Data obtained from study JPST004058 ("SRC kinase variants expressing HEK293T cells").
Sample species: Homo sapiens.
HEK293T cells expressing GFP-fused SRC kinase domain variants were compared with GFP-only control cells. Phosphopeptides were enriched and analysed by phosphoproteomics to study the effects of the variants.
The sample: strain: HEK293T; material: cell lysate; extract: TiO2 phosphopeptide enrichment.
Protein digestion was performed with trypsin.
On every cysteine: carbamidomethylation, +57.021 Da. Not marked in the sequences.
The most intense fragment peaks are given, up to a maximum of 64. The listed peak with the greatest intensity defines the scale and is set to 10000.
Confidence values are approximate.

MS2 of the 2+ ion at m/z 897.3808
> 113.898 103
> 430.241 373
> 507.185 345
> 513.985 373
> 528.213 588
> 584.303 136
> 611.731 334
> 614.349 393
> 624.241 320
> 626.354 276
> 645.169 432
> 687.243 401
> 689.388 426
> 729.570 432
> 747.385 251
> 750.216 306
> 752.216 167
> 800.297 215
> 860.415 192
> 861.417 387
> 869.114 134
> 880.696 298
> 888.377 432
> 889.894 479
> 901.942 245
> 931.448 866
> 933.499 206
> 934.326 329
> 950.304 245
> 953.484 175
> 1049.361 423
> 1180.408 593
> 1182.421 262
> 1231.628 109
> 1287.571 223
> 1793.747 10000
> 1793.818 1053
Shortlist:
* (pyro)-QHEEY(ph)IADMALDPAK, 90%
PTMs: cyclisation to pyroglutamate on the N-terminus and phosphorylation on Y5; Elemental formula: C75H113N18O29PS; Error: +5.1 ppm; Backbone bonds with an ion: 6 of 14; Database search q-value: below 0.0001; Source protein: WD repeat-containing protein 55 (WDR55, Q9H6Y2)
Peak identities:
> 113.898 103 none
> 430.241 373 none
> 507.185 345 b4
> 513.985 373 none
> 528.213 588 none
> 584.303 136 none
> 611.731 334 none
> 614.349 393 y6
> 624.241 320 none
> 626.354 276 none
> 645.169 432 none
> 687.243 401 none
> 689.388 426 none
> 729.570 432 none
> 747.385 251 none
> 750.216 306 b5
> 752.216 167 none
> 800.297 215 none
> 860.415 192 y8
> 861.417 387 none
> 869.114 134 none
> 880.696 298 none
> 888.377 432 precursor-H2O^2
> 889.894 479 none
> 901.942 245 none
> 931.448 866 y9
> 933.499 206 none
> 934.326 329 b7
> 950.304 245 none
> 953.484 175 none
> 1049.361 423 b8
> 1180.408 593 b9
> 1182.421 262 none
> 1231.628 109 none
> 1287.571 223 y11
> 1793.747 10000 precursor
> 1793.818 1053 none